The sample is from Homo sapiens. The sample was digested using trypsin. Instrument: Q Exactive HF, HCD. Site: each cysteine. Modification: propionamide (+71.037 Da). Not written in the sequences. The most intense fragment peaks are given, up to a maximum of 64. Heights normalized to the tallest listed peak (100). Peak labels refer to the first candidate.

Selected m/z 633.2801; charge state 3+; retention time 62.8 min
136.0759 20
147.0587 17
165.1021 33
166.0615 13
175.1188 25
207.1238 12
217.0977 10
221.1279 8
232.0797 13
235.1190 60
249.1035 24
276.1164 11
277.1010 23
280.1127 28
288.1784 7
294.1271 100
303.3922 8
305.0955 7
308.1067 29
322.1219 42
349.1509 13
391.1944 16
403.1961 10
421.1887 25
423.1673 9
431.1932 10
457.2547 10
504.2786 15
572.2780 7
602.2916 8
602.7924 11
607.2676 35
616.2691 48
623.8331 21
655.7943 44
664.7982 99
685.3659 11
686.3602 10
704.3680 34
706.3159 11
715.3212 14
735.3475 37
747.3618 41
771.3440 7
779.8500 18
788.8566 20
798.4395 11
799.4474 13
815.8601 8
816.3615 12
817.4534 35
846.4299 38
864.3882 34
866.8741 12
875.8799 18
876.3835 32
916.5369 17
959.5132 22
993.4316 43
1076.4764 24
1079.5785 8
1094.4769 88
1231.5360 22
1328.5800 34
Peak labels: y1 at 175.1188, y3 at 391.1944, y4 at 504.2786, y6 at 735.3475, y7 at 864.3882, y8 at 993.4316, y9 at 1094.4769, y10 at 1231.5360, y10^2+ at 616.2691, y11 at 1328.5800, y11^2+ at 664.7982, y12^2+ at 715.3212, y13^2+ at 788.8566, y14^2+ at 875.8799, b2 at 322.1219, y9-18 at 1076.4764, y10-18^2+ at 607.2676, y11-18^2+ at 655.7943, y12-18^2+ at 706.3159, y13-18^2+ at 779.8500, y14-18^2+ at 866.8741, a2 at 294.1271, internal PH-28 at 207.1238, internal PH at 235.1190, internal CFT at 423.1673, y14^2+ isotope at 876.3835
Suggested sequence: FCFTPHTEEGCLSER
Chance of being right: 0.99
PTMs: only the fixed ones
Theoretical neutral mass: 1896.8135 Da
Precursor error: +2.6 ppm
Bond coverage: 12 of 14
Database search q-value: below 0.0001
Protein's organism: Homo sapiens
Observed mass: 1896.818 Da
Order not shown by the fragments: G10-C11, S13-E14